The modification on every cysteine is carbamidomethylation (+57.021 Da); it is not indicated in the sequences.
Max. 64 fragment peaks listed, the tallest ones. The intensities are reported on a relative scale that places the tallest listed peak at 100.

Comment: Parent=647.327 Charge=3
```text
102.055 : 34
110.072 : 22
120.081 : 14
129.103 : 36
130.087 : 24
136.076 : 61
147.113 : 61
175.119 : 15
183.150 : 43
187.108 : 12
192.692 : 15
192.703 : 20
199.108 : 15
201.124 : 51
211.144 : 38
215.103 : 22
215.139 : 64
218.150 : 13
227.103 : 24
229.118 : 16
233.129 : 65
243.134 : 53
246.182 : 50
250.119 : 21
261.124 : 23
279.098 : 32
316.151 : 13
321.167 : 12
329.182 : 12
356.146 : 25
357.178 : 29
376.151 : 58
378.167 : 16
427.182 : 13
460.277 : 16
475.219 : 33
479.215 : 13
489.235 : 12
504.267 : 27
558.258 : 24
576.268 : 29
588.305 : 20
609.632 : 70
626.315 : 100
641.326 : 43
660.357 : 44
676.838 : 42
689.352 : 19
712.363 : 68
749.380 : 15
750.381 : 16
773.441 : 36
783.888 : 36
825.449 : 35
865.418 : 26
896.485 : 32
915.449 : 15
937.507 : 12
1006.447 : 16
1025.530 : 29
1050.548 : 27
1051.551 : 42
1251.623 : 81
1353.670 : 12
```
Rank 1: LPYDVTPEQ(deam)ALAHEEVK
Posterior probability: 99%
Modified residues: deamidation on Q9; Elemental formula: C87H134N20O30; Calculated monoisotopic mass: 1938.9575 Da; Matched intensity: 74%; Source protein: Ras GTPase-activating-like protein IQGAP1 (IQGAP1, P46940); Location: 1112-1128; Protein's organism: Homo sapiens
Interpreted peaks:
```text
102.055 : 34 = E immonium
110.072 : 22 = H immonium
120.081 : 14 = unknown
129.103 : 36 = y1-H2O
130.087 : 24 = y1-NH3
136.076 : 61 = Y immonium
147.113 : 61 = y1
175.119 : 15 = unknown
183.150 : 43 = a2
187.108 : 12 = DV-CO internal
192.692 : 15 = unknown
192.703 : 20 = unknown
199.108 : 15 = TP internal
201.124 : 51 = VT internal
211.144 : 38 = b2
215.103 : 22 = DV internal
215.139 : 64 = unknown
218.150 : 13 = unknown
227.103 : 24 = PE internal
229.118 : 16 = EV internal
233.129 : 65 = PY-CO internal
243.134 : 53 = unknown
246.182 : 50 = y2
250.119 : 21 = unknown
261.124 : 23 = PY internal
279.098 : 32 = YD internal
316.151 : 13 = DVT internal
321.167 : 12 = y5(2+)
329.182 : 12 = unknown
356.146 : 25 = PEQ(deam) internal
357.178 : 29 = unknown
376.151 : 58 = PYD internal
378.167 : 16 = YDV internal
427.182 : 13 = PEQ(deam)A internal
460.277 : 16 = unknown
475.219 : 33 = PYDV internal
479.215 : 13 = YDVT internal
489.235 : 12 = b4
504.267 : 27 = y4
558.258 : 24 = unknown
576.268 : 29 = PYDVT internal
588.305 : 20 = b5
609.632 : 70 = y16(3+)
626.315 : 100 = y11(2+)
641.326 : 43 = y5
660.357 : 44 = unknown
676.838 : 42 = y12(2+)
689.352 : 19 = b6
712.363 : 68 = y6
749.380 : 15 = unknown
750.381 : 16 = unknown
773.441 : 36 = unknown
783.888 : 36 = y14(2+)
825.449 : 35 = y7
865.418 : 26 = y15(2+)
896.485 : 32 = y8
915.449 : 15 = b8
937.507 : 12 = unknown
1006.447 : 16 = unknown
1025.530 : 29 = y9
1050.548 : 27 = unknown
1051.551 : 42 = unknown
1251.623 : 81 = y11
1353.670 : 12 = unknown
```

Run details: Derived from Homo sapiens. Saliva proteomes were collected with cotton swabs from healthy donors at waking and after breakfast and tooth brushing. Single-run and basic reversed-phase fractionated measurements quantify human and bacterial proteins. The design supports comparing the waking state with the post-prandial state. Enzyme: trypsin. Method used for fragmentation: HCD.